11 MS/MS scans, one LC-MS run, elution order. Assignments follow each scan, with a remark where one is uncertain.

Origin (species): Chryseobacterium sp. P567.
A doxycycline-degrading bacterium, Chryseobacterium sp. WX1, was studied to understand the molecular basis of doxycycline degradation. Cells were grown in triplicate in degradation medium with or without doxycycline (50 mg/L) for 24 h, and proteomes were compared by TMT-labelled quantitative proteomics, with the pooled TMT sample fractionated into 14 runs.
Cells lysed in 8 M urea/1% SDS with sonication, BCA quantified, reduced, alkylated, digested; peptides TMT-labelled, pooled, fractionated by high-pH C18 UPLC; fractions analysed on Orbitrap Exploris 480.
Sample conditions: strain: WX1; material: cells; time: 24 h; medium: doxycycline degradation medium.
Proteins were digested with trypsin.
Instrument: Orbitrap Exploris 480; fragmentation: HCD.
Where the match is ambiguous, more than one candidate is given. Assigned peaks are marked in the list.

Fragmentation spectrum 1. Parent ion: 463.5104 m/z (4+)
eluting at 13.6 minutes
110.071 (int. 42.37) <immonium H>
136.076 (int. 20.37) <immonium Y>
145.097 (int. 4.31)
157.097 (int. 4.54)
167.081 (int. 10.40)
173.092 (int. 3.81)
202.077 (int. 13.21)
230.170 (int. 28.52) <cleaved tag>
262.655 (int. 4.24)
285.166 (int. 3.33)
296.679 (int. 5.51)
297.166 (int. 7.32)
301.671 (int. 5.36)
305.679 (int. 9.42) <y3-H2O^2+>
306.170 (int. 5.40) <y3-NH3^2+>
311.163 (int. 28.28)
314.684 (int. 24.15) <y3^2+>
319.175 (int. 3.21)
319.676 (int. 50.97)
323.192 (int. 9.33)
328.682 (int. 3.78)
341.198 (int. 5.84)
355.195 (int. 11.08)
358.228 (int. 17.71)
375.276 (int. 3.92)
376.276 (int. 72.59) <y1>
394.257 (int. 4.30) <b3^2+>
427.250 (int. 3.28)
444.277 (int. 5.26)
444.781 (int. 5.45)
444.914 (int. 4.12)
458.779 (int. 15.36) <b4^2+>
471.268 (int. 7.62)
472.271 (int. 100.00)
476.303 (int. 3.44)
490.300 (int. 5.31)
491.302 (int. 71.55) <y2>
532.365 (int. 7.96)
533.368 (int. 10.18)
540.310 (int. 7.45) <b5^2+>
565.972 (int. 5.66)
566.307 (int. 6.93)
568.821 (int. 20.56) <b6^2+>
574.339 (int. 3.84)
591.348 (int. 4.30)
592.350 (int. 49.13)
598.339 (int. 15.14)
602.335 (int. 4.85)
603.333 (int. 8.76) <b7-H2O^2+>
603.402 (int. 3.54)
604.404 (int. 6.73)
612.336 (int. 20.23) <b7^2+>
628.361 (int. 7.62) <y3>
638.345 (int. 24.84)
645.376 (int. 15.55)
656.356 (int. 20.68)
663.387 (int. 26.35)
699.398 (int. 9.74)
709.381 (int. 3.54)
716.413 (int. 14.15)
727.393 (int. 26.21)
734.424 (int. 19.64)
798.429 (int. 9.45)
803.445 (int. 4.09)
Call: [+229.1629]-K[+229.1629]AEEYGSHDK[+229.1629]
Est. probability: 99%
Also possible: none
PTMs: a TMT 6/10/11-plex tag on the N-terminus, a TMT 6/10/11-plex tag on K1 and a TMT 6/10/11-plex tag on K10; Molecular formula: C73[13C]12H134N17[15N]3O25

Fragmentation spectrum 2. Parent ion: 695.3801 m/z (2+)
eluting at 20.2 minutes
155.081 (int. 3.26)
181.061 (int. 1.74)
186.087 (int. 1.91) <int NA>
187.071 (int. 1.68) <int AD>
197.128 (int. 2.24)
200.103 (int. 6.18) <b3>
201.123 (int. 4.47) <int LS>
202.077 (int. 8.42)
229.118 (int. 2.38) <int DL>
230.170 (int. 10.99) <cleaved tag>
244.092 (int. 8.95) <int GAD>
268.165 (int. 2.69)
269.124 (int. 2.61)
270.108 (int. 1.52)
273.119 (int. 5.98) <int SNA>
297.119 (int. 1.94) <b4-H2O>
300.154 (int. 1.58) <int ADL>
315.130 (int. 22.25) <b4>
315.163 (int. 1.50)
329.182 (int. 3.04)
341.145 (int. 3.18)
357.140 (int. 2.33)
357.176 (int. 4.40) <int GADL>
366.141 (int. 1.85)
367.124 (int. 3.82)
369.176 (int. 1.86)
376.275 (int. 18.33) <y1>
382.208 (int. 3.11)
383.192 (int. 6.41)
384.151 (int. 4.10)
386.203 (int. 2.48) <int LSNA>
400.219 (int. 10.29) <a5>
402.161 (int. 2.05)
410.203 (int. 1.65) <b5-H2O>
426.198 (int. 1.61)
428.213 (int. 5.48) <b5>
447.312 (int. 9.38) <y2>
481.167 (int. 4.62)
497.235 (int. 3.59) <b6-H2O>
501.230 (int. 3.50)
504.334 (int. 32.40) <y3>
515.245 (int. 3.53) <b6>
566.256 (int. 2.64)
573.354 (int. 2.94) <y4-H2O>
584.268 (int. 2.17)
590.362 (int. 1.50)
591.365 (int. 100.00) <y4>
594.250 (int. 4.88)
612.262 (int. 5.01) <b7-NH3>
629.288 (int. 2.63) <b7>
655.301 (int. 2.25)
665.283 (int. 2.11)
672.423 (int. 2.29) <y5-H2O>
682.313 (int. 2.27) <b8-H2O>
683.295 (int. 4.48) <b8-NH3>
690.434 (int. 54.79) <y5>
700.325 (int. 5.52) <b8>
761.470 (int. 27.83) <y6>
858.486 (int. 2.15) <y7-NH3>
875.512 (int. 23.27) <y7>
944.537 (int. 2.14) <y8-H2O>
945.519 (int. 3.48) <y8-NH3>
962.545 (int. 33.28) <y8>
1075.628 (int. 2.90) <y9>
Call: AGADLSNAVSGAK[+229.1629]
Est. probability: 99%
Also possible: none
PTMs: a TMT 6/10/11-plex tag on K13; Molecular formula: C55[13C]4H101N16[15N]O21

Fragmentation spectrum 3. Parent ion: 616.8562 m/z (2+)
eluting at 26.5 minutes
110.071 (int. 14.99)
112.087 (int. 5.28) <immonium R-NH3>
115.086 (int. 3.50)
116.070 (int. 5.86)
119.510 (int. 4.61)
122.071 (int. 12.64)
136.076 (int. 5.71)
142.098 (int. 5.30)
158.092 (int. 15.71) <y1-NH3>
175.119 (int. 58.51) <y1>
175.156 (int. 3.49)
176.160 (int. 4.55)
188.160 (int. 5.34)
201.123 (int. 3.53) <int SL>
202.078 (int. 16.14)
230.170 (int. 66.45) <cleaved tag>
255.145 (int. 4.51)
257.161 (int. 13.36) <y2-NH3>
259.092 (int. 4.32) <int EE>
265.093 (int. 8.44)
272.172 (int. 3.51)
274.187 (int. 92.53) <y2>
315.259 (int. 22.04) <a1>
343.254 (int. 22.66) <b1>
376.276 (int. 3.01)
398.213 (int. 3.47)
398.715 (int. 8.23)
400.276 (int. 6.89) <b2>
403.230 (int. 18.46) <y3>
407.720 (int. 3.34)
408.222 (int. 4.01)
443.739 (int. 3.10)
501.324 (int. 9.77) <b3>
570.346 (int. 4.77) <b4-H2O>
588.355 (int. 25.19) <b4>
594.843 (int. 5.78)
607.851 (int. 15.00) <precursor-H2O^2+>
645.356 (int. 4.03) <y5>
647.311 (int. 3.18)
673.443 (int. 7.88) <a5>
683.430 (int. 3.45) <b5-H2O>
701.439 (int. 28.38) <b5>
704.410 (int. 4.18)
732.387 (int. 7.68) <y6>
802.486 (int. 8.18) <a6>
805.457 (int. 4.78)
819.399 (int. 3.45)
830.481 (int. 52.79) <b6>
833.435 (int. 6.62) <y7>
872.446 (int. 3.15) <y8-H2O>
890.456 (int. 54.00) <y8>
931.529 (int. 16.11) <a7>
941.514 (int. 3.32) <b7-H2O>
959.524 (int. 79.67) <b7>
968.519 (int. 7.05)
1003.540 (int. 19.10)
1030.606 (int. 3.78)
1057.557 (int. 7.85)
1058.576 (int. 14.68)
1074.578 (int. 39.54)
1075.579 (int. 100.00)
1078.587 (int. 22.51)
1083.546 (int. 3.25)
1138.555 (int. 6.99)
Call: [+229.1629]-IGTSLEEVR
Est. probability: 99%
Also possible: none
PTMs: a TMT 6/10/11-plex tag on the N-terminus; Molecular formula: C50[13C]4H94N13[15N]O18

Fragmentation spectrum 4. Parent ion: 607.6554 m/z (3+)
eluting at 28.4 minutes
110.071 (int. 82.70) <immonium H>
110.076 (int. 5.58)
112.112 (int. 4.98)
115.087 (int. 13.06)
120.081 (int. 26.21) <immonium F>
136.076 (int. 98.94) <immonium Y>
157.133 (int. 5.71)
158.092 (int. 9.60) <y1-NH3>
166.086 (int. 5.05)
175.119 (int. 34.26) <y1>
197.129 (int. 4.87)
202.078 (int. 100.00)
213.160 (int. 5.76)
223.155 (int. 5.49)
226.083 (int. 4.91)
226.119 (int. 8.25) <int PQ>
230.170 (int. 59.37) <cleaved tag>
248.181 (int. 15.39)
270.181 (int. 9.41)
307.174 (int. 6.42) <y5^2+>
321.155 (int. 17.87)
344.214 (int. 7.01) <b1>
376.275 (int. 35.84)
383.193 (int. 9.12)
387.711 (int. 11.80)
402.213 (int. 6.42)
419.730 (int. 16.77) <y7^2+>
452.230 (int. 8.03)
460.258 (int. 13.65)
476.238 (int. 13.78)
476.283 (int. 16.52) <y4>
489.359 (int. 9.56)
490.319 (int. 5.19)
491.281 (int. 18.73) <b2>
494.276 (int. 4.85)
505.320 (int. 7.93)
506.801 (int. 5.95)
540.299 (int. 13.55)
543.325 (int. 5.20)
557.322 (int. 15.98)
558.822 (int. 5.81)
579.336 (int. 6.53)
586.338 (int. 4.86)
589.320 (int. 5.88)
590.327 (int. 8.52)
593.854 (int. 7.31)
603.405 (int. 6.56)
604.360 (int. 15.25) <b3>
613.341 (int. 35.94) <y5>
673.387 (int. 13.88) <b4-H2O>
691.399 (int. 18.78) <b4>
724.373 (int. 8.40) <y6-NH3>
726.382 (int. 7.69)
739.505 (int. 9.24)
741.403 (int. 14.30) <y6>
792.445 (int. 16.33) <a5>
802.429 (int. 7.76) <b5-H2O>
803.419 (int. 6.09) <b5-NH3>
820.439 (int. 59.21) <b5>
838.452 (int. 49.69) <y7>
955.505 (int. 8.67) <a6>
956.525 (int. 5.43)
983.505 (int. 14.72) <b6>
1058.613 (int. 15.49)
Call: [+229.1629]-NFLSQ[+0.9840]YPQHTLSR
Est. probability: 90%
Also possible: none
PTMs: a TMT 6/10/11-plex tag on the N-terminus and deamidation on Q5; Molecular formula: C79[13C]4H126N21[15N]O24

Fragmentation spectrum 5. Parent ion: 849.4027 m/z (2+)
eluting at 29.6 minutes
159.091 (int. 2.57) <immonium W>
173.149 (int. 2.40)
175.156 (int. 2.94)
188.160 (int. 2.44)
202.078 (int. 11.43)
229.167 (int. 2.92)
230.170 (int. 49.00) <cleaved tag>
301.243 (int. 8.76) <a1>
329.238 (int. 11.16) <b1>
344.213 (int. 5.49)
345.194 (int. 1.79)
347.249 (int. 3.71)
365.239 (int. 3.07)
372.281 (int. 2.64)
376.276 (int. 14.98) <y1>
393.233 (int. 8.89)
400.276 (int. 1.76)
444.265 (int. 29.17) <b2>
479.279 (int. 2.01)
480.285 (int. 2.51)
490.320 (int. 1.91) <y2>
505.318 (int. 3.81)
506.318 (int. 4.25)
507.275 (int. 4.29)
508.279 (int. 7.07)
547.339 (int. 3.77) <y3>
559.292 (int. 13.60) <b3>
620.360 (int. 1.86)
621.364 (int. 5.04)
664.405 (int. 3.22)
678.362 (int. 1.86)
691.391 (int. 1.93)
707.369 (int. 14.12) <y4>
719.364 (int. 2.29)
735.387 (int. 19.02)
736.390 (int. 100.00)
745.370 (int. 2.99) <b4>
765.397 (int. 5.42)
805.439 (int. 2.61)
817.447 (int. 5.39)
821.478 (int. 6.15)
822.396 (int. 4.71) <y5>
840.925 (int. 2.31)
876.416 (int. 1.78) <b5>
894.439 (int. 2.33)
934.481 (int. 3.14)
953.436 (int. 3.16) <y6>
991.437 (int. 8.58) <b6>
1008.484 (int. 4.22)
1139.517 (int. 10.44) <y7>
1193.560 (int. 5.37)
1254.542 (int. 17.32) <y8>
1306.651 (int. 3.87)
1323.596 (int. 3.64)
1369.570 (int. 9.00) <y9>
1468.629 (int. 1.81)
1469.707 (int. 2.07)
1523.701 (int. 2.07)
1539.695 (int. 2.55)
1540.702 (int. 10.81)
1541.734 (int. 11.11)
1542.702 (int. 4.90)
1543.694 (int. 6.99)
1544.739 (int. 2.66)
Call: [+229.1629]-VN[+0.9840]DWMDC[+57.0215]GNK[+229.1629]
Est. probability: 99%
Also possible: none
PTMs: a TMT 6/10/11-plex tag on the N-terminus, deamidation on N2, carbamidomethylation on C7 and a TMT 6/10/11-plex tag on K10; Molecular formula: C66[13C]8H114N16[15N]2O23S2

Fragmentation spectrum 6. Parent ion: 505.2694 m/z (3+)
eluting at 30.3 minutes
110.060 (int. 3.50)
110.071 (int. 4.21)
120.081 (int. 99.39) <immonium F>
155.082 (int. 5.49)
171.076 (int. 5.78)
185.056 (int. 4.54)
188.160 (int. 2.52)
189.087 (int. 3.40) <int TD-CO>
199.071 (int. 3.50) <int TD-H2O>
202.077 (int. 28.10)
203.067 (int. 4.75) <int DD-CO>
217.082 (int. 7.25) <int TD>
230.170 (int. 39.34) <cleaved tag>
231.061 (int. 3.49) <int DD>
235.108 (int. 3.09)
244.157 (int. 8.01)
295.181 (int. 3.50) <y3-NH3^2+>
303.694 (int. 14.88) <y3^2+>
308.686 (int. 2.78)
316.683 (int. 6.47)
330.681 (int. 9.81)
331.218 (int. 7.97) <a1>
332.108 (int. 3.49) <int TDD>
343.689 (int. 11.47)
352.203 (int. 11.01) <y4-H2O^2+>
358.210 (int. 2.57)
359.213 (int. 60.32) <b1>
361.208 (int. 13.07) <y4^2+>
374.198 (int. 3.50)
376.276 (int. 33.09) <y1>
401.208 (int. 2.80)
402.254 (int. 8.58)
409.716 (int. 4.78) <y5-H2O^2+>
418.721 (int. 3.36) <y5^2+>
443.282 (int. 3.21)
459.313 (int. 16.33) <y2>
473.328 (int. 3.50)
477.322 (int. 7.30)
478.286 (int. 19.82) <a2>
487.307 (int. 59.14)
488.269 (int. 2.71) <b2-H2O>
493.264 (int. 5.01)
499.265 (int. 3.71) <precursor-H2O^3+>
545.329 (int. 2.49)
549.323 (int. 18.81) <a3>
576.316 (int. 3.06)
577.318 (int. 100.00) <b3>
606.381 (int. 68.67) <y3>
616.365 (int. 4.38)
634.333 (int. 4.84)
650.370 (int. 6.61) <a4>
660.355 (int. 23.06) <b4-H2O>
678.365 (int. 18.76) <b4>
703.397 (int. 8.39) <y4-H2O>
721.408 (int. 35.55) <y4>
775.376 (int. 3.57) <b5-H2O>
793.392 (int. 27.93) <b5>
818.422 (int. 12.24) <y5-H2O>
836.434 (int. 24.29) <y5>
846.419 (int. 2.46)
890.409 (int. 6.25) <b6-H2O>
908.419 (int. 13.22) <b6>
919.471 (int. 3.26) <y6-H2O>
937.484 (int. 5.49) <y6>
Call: [+229.1629]-EFATDDFT[-18.0106]K[+229.1629]
Est. probability: 85%
Also possible: none
PTMs: a TMT 6/10/11-plex tag on the N-terminus, dehydration on T8 and a TMT 6/10/11-plex tag on K9; Molecular formula: C64[13C]8H106N12[15N]2O21

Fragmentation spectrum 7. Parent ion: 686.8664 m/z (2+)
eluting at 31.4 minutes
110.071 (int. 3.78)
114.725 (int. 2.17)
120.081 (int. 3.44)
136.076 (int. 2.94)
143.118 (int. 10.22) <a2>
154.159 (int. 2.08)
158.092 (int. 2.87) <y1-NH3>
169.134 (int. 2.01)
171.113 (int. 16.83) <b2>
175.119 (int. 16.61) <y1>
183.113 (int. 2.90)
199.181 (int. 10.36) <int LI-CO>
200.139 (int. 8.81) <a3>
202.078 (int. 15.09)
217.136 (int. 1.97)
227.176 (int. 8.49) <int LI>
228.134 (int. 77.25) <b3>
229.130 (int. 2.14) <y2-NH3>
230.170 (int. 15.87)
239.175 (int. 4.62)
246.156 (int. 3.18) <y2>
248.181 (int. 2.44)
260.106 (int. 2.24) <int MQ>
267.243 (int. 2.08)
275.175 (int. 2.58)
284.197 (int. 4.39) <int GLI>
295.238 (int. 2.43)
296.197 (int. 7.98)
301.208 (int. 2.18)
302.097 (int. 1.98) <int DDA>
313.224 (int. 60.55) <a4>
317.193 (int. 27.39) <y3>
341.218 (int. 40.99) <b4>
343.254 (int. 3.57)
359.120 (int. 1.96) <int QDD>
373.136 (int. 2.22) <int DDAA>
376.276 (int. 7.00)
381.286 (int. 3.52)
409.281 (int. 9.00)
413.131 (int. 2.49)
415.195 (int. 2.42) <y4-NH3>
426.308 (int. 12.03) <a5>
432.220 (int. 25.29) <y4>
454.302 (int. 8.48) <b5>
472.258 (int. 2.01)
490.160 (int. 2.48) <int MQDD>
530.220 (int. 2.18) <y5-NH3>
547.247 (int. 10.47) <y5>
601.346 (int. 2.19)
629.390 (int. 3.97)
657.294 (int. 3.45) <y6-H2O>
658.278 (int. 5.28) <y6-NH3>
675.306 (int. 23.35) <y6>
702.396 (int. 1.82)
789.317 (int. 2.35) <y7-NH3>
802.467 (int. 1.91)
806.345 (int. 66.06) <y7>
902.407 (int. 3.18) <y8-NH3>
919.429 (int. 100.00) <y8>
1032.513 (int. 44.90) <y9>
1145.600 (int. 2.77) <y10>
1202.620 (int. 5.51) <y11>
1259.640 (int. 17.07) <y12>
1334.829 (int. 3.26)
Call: IGGLILMQDDAAR
Est. probability: 99%
Also possible: none
PTMs: none; Molecular formula: C58H101N17O19S

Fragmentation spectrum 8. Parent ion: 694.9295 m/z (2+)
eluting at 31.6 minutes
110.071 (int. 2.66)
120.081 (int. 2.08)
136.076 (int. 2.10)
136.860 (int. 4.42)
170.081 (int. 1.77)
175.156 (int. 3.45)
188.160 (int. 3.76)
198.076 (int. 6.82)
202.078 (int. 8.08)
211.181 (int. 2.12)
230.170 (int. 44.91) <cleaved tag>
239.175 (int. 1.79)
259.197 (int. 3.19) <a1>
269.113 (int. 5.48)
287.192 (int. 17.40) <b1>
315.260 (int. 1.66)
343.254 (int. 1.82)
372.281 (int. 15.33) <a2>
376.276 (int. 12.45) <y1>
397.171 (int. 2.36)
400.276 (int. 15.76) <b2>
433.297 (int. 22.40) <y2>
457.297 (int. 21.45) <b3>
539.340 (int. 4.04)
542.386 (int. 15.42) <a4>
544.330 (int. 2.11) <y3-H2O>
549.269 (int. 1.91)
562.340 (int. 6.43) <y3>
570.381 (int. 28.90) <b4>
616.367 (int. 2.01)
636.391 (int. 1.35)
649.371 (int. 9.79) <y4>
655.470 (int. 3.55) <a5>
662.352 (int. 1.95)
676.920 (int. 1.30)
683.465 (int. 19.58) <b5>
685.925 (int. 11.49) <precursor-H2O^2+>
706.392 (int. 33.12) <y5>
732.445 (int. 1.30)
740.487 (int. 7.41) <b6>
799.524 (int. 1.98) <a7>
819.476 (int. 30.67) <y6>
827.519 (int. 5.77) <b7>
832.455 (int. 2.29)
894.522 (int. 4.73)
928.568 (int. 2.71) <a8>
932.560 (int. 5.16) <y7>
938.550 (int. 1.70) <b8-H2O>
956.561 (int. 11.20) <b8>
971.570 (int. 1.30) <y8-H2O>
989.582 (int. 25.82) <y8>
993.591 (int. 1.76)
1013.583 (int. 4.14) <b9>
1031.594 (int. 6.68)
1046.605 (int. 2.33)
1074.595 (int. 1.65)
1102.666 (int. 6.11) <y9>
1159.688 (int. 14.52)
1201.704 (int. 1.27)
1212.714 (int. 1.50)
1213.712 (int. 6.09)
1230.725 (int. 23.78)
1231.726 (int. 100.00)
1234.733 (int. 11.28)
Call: [+229.1629]-GIGILGSQ[+0.9840]GK[+229.1629]
Est. probability: 99%
Also possible: none
PTMs: a TMT 6/10/11-plex tag on the N-terminus, deamidation on Q8 and a TMT 6/10/11-plex tag on K10; Molecular formula: C56[13C]8H111N13[15N]2O18

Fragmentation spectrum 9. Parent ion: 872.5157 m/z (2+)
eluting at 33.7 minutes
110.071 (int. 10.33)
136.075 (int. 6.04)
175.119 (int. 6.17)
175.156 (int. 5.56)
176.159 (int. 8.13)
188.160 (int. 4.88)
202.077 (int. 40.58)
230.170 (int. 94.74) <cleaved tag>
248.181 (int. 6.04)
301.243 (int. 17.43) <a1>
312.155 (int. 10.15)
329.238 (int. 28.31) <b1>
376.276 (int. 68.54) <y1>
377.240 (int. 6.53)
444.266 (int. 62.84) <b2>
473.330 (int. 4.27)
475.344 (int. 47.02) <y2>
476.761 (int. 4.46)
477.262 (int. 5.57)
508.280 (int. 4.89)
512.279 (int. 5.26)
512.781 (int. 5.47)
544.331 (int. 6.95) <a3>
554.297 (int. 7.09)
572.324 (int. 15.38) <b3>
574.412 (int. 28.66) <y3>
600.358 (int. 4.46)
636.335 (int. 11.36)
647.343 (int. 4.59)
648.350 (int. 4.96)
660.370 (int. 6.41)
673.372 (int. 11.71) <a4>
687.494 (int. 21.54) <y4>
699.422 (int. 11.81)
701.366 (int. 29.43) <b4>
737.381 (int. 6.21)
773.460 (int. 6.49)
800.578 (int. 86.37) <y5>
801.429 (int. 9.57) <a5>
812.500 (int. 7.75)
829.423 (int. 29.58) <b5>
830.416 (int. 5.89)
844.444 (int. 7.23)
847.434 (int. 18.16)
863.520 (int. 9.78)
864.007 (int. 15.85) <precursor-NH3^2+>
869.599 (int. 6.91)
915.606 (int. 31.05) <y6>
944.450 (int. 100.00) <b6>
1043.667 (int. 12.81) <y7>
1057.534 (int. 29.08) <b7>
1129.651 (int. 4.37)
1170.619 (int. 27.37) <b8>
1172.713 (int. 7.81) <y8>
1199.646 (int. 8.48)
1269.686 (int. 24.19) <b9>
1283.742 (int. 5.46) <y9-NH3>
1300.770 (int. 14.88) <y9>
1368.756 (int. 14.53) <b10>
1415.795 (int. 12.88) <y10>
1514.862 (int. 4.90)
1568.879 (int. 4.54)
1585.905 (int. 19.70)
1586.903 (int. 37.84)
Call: [+229.1629]-VDQEQN[+0.9840]LLVVK[+229.1629]
Est. probability: 99%
Also possible: none
PTMs: a TMT 6/10/11-plex tag on the N-terminus, deamidation on N6 and a TMT 6/10/11-plex tag on K11; Molecular formula: C72[13C]8H136N16[15N]2O24

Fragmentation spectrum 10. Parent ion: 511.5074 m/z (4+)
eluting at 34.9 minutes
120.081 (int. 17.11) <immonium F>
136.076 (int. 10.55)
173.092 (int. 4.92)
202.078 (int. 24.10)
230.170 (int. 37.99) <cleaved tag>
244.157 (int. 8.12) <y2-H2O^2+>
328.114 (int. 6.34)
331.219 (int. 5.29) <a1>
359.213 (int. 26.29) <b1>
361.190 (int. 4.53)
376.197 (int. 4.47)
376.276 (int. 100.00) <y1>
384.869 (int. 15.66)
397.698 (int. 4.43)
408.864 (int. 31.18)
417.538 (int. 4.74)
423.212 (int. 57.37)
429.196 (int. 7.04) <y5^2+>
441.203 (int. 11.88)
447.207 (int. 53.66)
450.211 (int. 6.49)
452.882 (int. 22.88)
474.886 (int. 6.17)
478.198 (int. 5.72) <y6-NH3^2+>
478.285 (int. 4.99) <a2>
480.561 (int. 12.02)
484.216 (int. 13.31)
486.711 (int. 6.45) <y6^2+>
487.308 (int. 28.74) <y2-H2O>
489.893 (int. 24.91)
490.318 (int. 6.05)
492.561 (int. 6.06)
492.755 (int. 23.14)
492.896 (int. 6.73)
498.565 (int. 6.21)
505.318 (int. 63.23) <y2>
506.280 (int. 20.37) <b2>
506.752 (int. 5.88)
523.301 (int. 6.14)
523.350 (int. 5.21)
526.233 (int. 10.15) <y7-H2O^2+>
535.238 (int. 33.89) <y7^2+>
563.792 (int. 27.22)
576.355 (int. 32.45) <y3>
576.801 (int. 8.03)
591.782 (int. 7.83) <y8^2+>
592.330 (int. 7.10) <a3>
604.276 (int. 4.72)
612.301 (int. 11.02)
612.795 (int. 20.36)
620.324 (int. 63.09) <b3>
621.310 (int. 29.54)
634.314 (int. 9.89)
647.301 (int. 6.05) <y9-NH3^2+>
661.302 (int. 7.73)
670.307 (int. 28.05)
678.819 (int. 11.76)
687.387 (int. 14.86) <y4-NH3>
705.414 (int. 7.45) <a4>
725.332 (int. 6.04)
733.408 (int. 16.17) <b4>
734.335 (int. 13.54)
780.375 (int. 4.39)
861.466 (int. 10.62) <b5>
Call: [+229.1629]-EFNIQIPDDQAEK[+229.1629] and a calcium ion in place of two protons (+37.947 Da), position not fixed by the fragments
Est. probability: 90%
Also possible: none

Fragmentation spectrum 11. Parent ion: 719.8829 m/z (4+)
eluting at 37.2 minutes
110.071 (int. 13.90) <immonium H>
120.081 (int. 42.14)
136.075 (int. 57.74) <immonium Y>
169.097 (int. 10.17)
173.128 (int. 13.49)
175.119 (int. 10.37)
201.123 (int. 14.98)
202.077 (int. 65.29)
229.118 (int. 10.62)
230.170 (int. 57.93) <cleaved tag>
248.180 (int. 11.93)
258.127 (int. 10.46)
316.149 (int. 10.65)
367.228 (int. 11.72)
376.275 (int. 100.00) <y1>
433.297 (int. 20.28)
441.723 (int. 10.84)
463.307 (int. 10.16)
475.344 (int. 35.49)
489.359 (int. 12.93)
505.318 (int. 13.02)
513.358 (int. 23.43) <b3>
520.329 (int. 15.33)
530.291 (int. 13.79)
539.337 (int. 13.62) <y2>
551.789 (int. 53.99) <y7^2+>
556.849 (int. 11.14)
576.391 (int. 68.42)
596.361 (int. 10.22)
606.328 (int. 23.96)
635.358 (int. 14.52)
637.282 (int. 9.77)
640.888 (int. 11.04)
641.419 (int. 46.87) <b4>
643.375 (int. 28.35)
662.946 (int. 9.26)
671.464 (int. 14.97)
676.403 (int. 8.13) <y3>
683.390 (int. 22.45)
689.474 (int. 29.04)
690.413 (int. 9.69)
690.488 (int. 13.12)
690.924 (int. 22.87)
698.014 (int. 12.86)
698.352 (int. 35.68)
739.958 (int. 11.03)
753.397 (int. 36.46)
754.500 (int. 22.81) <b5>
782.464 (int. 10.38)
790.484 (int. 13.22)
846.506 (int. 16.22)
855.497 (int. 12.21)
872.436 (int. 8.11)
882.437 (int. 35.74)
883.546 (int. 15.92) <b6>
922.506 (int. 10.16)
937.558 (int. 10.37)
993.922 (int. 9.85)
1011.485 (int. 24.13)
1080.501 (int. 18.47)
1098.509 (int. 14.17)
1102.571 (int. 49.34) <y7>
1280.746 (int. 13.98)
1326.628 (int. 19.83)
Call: [+229.1629]-LGIQLEQSGDDIYIPAQ[+0.9840]EHYK[+229.1629]
Est. probability: 75%
Also possible: none